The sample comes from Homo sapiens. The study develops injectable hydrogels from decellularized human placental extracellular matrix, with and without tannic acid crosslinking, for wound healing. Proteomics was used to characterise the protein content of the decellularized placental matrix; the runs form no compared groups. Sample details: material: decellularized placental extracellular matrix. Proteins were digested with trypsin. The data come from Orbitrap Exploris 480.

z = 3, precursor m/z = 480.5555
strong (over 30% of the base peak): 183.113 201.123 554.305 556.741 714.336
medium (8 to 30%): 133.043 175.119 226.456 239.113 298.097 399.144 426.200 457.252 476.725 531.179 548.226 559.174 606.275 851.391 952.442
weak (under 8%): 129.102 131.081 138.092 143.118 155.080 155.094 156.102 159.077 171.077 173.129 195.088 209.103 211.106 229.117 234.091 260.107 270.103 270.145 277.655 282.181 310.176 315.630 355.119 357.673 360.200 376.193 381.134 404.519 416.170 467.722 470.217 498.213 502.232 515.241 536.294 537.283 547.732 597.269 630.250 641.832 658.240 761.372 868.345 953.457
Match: EVVC[+57.0215]THC[+57.0215]PPGQR
Conf.: very strong, 99%
Chemical formula: C58H94N20O19S2
Theoretical neutral mass: 1438.6446 Da
Precursor mass error: +0.1 ppm
Matched intensity: 74%
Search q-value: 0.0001
From protein: Laminin subunit gamma-3 (LAMC3, Q9Y6N6)
Position in protein: 771-782
Protein's organism: Homo sapiens
Measured neutral mass: 1438.645 Da
Marked peaks:
133.043  C(cam) immonium
155.080  PG internal
175.119  y1
201.123  a2
211.106  b2-H2O
229.117  b2
239.113  TH internal
260.107  VC[+57.0215] internal
270.103  HC[+57.0215]-CO internal
277.655  y5^2
298.097  HC[+57.0215] internal
310.176  b3-H2O
357.673  y6^2
360.200  y3
381.134  C[+57.0215]TH-H2O internal
399.144  C[+57.0215]TH internal
404.519  y10^3
426.200  y7^2
457.252  y4
467.722  y8-H2O^2
476.725  y8^2
498.213  VC[+57.0215]TH internal
537.283  y5-NH3
547.732  y9-H2O^2
548.226  y9-NH3^2
554.305  y5
556.741  y9^2
559.174  C[+57.0215]THC[+57.0215] internal
597.269  y10-H2O^2
606.275  y10^2
714.336  y6
851.391  y7
868.345  b7-H2O
952.442  y8